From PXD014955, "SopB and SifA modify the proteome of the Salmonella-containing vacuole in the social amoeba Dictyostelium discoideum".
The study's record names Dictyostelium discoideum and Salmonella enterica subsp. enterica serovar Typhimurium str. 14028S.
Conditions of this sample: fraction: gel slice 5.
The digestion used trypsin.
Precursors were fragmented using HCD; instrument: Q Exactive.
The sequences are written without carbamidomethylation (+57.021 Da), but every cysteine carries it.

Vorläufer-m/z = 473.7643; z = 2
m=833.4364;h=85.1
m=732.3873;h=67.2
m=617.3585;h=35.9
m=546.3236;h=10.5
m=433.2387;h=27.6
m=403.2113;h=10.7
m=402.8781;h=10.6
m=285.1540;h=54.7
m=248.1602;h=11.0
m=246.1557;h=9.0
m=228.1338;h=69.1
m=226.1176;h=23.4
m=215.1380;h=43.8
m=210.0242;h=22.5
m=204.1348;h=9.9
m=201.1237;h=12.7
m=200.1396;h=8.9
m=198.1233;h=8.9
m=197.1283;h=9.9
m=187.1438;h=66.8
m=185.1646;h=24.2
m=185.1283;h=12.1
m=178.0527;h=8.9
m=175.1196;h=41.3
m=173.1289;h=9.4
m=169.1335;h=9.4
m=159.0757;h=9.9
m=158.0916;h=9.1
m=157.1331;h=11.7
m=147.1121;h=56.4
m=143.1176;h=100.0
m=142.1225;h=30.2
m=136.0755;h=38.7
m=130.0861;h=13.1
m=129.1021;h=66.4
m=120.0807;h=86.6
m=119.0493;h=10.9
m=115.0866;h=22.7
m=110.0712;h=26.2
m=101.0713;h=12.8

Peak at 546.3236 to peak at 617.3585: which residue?
Measured gap 71.0349 versus residue mass 71.0371: a match to alanine (A).

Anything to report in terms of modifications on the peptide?
No reportable modification.

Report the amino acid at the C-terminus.
Lysine, written K.

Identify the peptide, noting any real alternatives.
{"ITDALNATK": "99%"}

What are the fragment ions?
y1 (147.1121), y2 (248.1602), y4 (433.2387), y5 (546.3236), y6 (617.3585), y7 (732.3873), y8 (833.4364), b2 (215.1380), y1-H2O (129.1021), y1-NH3 (130.0861), b2-H2O (197.1283), a2 (187.1438)

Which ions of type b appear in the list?
b2.

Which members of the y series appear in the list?
y1, y2, y4, y5, y6, y7 and y8.

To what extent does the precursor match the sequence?
The theoretical m/z is 473.7638, which gives an error of +1.0 ppm.

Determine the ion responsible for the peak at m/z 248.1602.
At m/z 248.1602: y2, corresponding to the last 2 residues (TK), charge 1+.